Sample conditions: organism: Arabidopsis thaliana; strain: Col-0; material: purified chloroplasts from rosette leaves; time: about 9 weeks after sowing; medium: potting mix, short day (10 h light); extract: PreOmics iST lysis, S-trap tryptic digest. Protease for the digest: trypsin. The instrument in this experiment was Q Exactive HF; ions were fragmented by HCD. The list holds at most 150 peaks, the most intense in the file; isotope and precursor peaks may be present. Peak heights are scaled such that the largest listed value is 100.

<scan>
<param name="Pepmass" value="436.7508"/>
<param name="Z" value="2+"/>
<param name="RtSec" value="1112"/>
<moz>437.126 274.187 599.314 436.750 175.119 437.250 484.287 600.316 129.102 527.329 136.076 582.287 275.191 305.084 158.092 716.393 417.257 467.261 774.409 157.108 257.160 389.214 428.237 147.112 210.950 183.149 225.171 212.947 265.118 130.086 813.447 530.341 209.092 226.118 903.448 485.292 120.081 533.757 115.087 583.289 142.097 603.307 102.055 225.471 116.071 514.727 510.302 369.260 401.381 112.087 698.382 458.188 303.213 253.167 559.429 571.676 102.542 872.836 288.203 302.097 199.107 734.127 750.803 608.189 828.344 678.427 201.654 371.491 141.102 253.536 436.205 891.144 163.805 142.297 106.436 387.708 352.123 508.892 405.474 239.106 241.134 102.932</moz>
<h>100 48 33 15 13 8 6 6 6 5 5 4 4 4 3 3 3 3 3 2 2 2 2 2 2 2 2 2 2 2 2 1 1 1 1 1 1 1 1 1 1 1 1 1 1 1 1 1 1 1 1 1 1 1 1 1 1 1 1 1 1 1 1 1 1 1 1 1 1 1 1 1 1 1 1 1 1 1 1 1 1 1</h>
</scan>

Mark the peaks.
175.119 [y1 +R] | 274.187 [y2 +V] | 389.214 [y3 +D] | 603.307 [y5 +VD] | 716.393 [y6 +L] | 369.260 [b3 +RLV] | 484.287 [b4 +D] | 599.314 [b5 +D] | 698.382 [b6 +V] | 157.108 [y1-H2O] | 158.092 [y1-NH3] | 257.160 [y2-NH3] | 253.167 [b2-NH3] | 467.261 [b4-NH3] | 582.287 [b5-NH3] | 428.237 [parent-NH3++] | 436.750 [parent++] | 112.087 [immonium R-NH3] | 275.191 [y2 M+1] | 437.250 [parent++ M+1] | 485.292 [b4 M+1] | 583.289 [b5-NH3 M+1] | 600.316 [b5 M+1]

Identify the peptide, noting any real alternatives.
RLVDDVR (99%)

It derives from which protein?
6-phosphogluconate dehydrogenase, decarboxylating 1, chloroplastic (PGD1, Q9SH69, Arabidopsis thaliana), residues 329 to 335; the same sequence is also encoded elsewhere (other genes: 2).